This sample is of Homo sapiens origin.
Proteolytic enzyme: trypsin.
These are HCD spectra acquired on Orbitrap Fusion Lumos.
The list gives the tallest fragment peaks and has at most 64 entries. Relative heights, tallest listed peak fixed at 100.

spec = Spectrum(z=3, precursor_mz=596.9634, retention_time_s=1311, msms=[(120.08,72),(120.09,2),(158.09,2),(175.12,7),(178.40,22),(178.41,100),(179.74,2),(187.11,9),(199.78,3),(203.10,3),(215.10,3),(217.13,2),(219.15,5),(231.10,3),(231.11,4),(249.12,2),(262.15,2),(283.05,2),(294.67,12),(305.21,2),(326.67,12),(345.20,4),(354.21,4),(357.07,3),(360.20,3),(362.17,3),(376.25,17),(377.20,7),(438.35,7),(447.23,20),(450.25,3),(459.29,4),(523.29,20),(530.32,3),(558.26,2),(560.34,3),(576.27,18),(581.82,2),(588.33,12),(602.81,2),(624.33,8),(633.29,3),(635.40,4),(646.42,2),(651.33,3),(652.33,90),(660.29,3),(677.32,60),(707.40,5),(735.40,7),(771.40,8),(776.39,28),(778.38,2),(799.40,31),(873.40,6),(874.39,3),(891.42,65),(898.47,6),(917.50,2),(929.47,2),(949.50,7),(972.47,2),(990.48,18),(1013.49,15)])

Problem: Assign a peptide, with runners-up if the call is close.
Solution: (+304.21)-AM(+15.99)EFVDVTESNAR
How sure: high, 99%
Lower-ranked matches: none

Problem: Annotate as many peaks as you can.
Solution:
imm F 120.08
y_1-NH3 158.09
y_1 175.12
int(VD-CO) 187.11
int(TE-CO) 203.10
int(VD) 215.10
int(TE) 231.10
whole tag 305.21
y_3 360.20
int(FVD) 362.17
b_1 376.25
y_4 447.23
b_2-CH4SO 459.29
b_2 523.29
y_5-H2O 558.26
y_5 576.27
b_3-CH4SO 588.33
a_3 624.33
b_3 652.33
y_6-NH3 660.29
y_6 677.32
b_4-CH4SO 735.40
a_4 771.40
y_7 776.39
b_4 799.40
y_8-H2O 873.40
y_8-NH3 874.39
y_8 891.42
b_5 898.47
b_6-CH4SO 949.50
y_9-H2O 972.47
y_9 990.48
b_6 1013.49

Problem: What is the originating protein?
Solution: Glutamine amidotransferase-like class 1 domain-containing protein 1 (GATD1, Q8NB37), residues 50 to 62.

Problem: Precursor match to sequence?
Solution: Calculated m/z: 596.9634; error: 0.0 ppm.

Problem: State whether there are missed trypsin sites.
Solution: None.